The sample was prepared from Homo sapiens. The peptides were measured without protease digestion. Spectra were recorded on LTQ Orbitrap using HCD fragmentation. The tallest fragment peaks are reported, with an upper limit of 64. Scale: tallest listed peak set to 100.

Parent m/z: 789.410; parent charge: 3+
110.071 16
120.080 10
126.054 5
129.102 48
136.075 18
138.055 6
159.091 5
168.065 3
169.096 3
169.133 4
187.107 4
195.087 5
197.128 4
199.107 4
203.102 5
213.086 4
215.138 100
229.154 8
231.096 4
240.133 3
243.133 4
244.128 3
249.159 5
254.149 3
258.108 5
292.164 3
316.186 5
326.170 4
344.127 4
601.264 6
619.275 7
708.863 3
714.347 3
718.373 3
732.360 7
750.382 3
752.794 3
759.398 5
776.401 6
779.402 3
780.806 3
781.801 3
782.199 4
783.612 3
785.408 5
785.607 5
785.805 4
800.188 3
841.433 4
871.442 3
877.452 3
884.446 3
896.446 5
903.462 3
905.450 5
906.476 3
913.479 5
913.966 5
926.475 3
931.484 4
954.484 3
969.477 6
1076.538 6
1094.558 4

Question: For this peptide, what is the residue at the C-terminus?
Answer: V, valine.

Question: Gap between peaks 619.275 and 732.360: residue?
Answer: With a residue mass of 113.084, leucine or isoleucine (L/I) matches the gap of 113.085.

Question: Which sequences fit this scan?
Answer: ETMKELKAYKSELEEQLTPV - 99%

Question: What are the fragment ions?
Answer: 136.075 is immonium Y, 197.128 is y2-H2O, 199.107 is int TP, 203.102 is a2, 213.086 is b2-H2O, 215.138 is y2, 231.096 is b2, 243.133 is int EL, 258.108 is int EQ, 292.164 is int YK, 316.186 is y3, 344.127 is b3-H2O, 601.264 is b5-H2O, 619.275 is b5, 714.347 is b6-H2O, 718.373 is y12++, 732.360 is b6, 776.401 is b13++, 896.446 is b15-H2O++, 905.450 is b15++, 913.479 is b8-H2O, 931.484 is b8, 969.477 is b16++, 1076.538 is b18++, 1094.558 is b9

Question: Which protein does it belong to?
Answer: Apolipoprotein E (APOE, P02649), residues 84 to 103.

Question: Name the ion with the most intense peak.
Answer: The signal at m/z 215.138 corresponds to y2, namely the last 2 residues (PV), charge 1+.

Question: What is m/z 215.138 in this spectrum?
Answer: m/z 215.138 = y2; the last 2 residues (PV), charge 1+.

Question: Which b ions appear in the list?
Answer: b2, b5, b6, b8, b9, b13, b15, b16 and b18.